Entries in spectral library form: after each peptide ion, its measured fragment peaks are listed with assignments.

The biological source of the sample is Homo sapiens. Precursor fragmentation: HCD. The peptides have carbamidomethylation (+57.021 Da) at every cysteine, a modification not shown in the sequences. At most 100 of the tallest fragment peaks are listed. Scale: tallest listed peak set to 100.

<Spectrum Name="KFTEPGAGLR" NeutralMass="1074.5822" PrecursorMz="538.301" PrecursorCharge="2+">
<mz_values>110.072 120.081 129.102 130.086 155.081 158.092 175.119 185.129 195.112 226.118 231.115 231.149 249.123 258.161 259.143 276.171 283.051 283.141 285.670 299.062 301.060 306.158 345.224 360.156 368.229 387.203 396.225 443.229 473.283 488.251 489.246 506.259 510.302 529.791 536.285 552.328 553.310 554.307 570.335 681.365 699.377 782.415 800.426 929.486 947.493 957.487 958.489</mz_values>
<intensity_values>5 7 59 3 1 1 11 1 2 2 2 10 1 7 7 10 1 2 1 3 5 1 3 2 4 3 3 1 4 3 1 3 3 3 1 1 5 1 100 3 11 4 51 4 35 1 2</intensity_values>
<assignment>"" "immonium F" "" "" "int(PG)" "y1-NH3" "y1" "" "" "int(PGA)" "int(FT-H2O)" "" "int(FT)" "b2-H2O" "b2-NH3" "b2" "" "int(PGAG)" "y6++" "" "" "" "y3" "" "" "" "int(PGAGL)" "" "y5" "b4-H2O" "" "b4" "" "" "" "" "y6-NH3" "" "y6" "y7-H2O" "y7" "y8-H2O" "y8" "y9-H2O" "y9" "" ""</assignment>
</Spectrum>
Assignment confidence: secure

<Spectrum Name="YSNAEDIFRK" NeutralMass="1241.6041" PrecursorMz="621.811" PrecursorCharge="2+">
<mz_values>110.072 119.049 120.074 120.081 129.094 129.102 130.087 136.076 147.113 157.133 158.093 159.092 171.112 175.119 178.086 185.092 186.087 189.086 197.127 199.108 200.139 201.086 201.123 202.082 205.097 215.139 223.107 226.117 227.065 227.102 229.118 233.090 235.109 243.133 251.103 251.151 260.198 262.150 273.117 294.951 303.213 330.104 347.134 359.203 361.187 365.145 374.240 374.904 375.243 405.213 408.189 435.273 436.181 437.191 438.842 439.740 444.733 446.278 447.277 450.283 452.881 496.763 528.245 531.269 535.765 540.279 545.268 548.203 550.297 554.330 563.369 577.270 578.337 603.296 604.282 612.805 614.993 637.301 652.334 661.346 677.418 678.393 708.343 746.413 750.375 755.482 765.360 789.424 807.439 857.463 864.417 878.475 892.419 975.482 992.515 993.505 1062.518 1079.547 1090.517 1096.517</mz_values>
<intensity_values>19 4 3 34 3 50 19 100 31 3 6 3 3 20 6 4 5 4 4 3 5 3 5 5 4 21 29 3 3 4 4 3 3 16 19 3 6 20 3 5 4 3 6 3 4 9 5 4 6 3 3 4 4 3 18 4 3 4 5 13 14 27 3 3 3 39 3 3 5 3 24 3 5 3 5 11 3 18 4 3 3 33 5 4 3 6 24 4 45 4 6 37 4 5 43 13 12 33 6 4</intensity_values>
<assignment>"" "" "" "immonium F" "" "y1-H2O" "y1-NH3" "immonium Y" "y1" "" "int(NA-CO)" "" "" "" "" "" "int(NA)" "" "" "" "" "int(AE)" "int(DI-CO)" "int(SN)" "" "" "a2" "" "" "" "int(DI)" "b2-H2O" "" "" "b2" "" "" "" "int(SNA)" "" "y2" "" "b3-H2O" "" "" "b3" "" "" "" "" "a4" "" "b4" "" "" "y7++" "" "" "" "y3" "" "y8++" "" "y9-H2O++" "" "y9++" "" "b5-NH3" "" "" "y4" "" "" "" "" "parent-H2O++" "" "" "" "" "" "y5" "" "" "" "" "" "y6-H2O" "y6" "" "" "y7" "" "y8-NH3" "y8" "" "y9-NH3" "y9" "" "b9"</assignment>
</Spectrum>
Assignment confidence: secure

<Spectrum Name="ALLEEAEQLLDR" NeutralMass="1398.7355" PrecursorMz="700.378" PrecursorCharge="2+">
<mz_values>125.162 142.959 157.134 175.120 185.129 203.082 215.140 240.100 243.135 256.004 259.091 284.010 290.147 297.032 298.214 315.042 408.184 441.159 443.220 451.013 471.992 496.991 511.003 516.319 521.000 539.008 644.375 773.421 844.455 943.590 973.495 1102.543 1104.573 1215.635 1359.405</mz_values>
<intensity_values>3 3 28 10 36 4 9 4 29 6 5 19 11 8 6 100 5 5 6 6 31 31 5 11 10 10 21 19 37 8 50 48 6 24 7</intensity_values>
<assignment>"" "" "a2" "y1" "b2" "" "int(LE-CO)" "" "int(LE)" "" "int(EE)" "" "y2" "" "b3" "" "" "" "" "" "" "" "" "y4" "" "" "y5" "y6" "y7" "" "y8" "y9" "" "y10" ""</assignment>
</Spectrum>
Assignment confidence: secure

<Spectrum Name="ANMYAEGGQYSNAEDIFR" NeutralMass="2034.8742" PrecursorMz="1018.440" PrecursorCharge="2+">
<mz_values>129.103 136.076 141.066 146.092 157.134 169.060 175.119 186.071 186.087 201.087 207.112 212.103 224.104 235.108 239.114 240.098 246.090 257.124 267.116 272.106 289.132 294.953 295.111 300.101 304.129 305.160 312.165 315.132 317.092 317.128 322.187 352.195 353.180 354.139 360.198 364.150 366.149 370.208 376.150 409.152 417.162 420.188 422.207 435.174 435.271 452.195 462.182 463.162 465.201 475.228 480.190 495.188 506.206 517.208 534.203 550.300 551.228 561.240 594.301 606.251 635.249 662.269 663.243 679.342 680.266 702.268 709.319 710.415 750.374 760.837 769.322 864.424 933.448 950.473 951.454 1008.994 1009.480 1021.504 1114.516 1136.532 1137.535 1157.198 1164.446 1167.636 1224.547 1225.547 1242.565 1249.598 1282.546 1299.604 1339.589 1356.620 1378.659 1467.649 1468.634 1485.657 1539.682 1556.692 1719.759 1778.850</mz_values>
<intensity_values>2 15 4 2 3 8 19 4 71 5 4 2 2 10 3 3 3 5 12 5 4 8 5 4 3 3 3 2 3 60 23 3 3 3 3 5 10 2 5 5 2 3 4 16 23 11 3 10 8 5 17 3 8 7 13 25 12 3 5 3 5 2 4 13 5 4 3 4 24 3 3 22 4 5 67 9 12 11 58 5 5 3 3 4 3 4 17 3 4 38 9 100 4 12 14 49 8 45 12 3</intensity_values>
<assignment>"" "immonium Y" "" "" "" "b2-NH3" "y1" "" "b2" "int(AE)" "int(YA-CO)" "" "" "int(YA)" "" "" "int(NM)" "" "int(MY-CO)" "" "a3" "" "int(MY)" "b3-NH3" "" "y2-NH3" "" "int(NAE)" "" "b3" "y2" "" "" "" "" "int(YAE)" "int(MYA)" "" "" "int(NMY)" "" "" "" "" "y3" "a4" "b4-H2O" "b4-NH3" "" "" "b4" "int(MYAE)" "" "" "b5-NH3" "y4" "b5" "" "" "" "" "" "b6-NH3" "y5" "b6" "" "" "" "y6" "" "" "y7" "y8-H2O" "" "y8" "" "" "" "y9" "" "" "" "" "" "" "y10-NH3" "y10" "" "" "y11" "y12-NH3" "y12" "" "y13-H2O" "y13-NH3" "y13" "y14-NH3" "y14" "y15" ""</assignment>
</Spectrum>
Assignment confidence: probable

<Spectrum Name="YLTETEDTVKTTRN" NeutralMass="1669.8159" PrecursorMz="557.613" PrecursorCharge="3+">
<mz_values>101.071 102.055 110.072 115.050 119.049 119.082 120.081 129.102 133.043 136.076 140.070 141.066 143.118 147.113 159.077 168.066 173.129 175.119 176.049 185.092 185.128 187.144 197.128 203.103 204.044 213.088 215.138 230.114 231.098 249.160 276.167 277.154 281.670 294.165 310.179 314.135 326.172 332.146 346.125 359.712 377.215 378.212 410.240 443.177 461.188 505.243 514.272 525.779 528.233 535.290 545.610 551.608 573.795 576.221 582.794 618.326 619.352 621.350 629.311 638.317 638.808 640.819 642.675 647.324 647.815 669.328 670.822 671.323 677.264 679.832 688.837 697.842 710.393 715.398 718.420 720.419 720.910 733.429 734.409 745.372 754.386 770.377 782.958 809.459 819.463 821.454 826.486 834.346 839.980 852.360 916.476 918.384 934.495 935.517 936.498 1063.536 1147.558 1164.585 1293.619 1294.623</mz_values>
<intensity_values>2 6 5 2 3 3 5 5 5 100 2 2 2 2 2 2 3 8 3 3 2 2 3 23 3 4 3 3 28 90 9 23 2 2 5 3 2 7 6 4 28 6 4 3 2 12 2 2 2 3 2 3 5 4 16 3 45 3 2 5 3 6 2 5 2 2 2 3 3 3 10 21 2 4 14 6 5 5 3 4 4 2 2 5 17 3 2 2 2 2 3 2 24 9 3 12 2 21 2 2</intensity_values>
<assignment>"" "immonium E" "" "y1-H2O" "" "" "" "" "" "immonium Y" "" "" "" "" "" "" "" "" "" "int(TT-H2O)" "" "int(LT-CO)" "int(LT-H2O)" "int(TT)" "" "int(TE-H2O)" "int(LT)" "" "int(TE)" "a2" "" "b2" "" "" "y5++" "int(TET-H2O)" "" "int(TET)" "int(TED)" "y6++" "" "" "y7++" "" "int(TETE)" "" "" "" "" "" "" "parent-H2O+++" "y10-H2O++" "" "y10++" "" "y5" "" "" "y11-H2O++" "y11-NH3++" "" "" "y11++" "" "" "" "" "" "" "y12-H2O++" "y12++" "" "" "y6" "" "" "" "" "y13-H2O++" "y13++" "" "" "" "y7" "" "" "b7-H2O" "" "b7" "y8-H2O" "" "y8" "" "" "y9" "y10-NH3" "y10" "y11" "y11 isotope"</assignment>
</Spectrum>
Assignment confidence: secure